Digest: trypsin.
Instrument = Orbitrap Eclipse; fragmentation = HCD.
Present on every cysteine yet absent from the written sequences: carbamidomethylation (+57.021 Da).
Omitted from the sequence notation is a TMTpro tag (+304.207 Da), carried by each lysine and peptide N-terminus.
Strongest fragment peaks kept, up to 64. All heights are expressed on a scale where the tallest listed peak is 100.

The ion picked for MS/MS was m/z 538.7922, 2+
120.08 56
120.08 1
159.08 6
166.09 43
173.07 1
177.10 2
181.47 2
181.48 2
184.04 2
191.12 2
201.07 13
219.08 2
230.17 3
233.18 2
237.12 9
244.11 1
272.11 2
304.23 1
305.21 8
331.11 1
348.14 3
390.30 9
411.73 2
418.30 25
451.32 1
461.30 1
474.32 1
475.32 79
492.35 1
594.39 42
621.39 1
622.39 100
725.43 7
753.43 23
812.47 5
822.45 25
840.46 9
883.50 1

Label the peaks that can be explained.
120.08 immonium F, 159.08 int(SA), 166.09 y1, 201.07 int(MS-H2O), 219.08 int(MS), 237.12 y2, 305.21 intact tag, 390.30 a1, 418.30 b1, 475.32 b2, 594.39 a3, 622.39 b3, 725.43 a4, 753.43 b4, 812.47 a5, 822.45 b5-H2O, 840.46 b5

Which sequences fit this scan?
LGFMSAF
P(correct): 0.98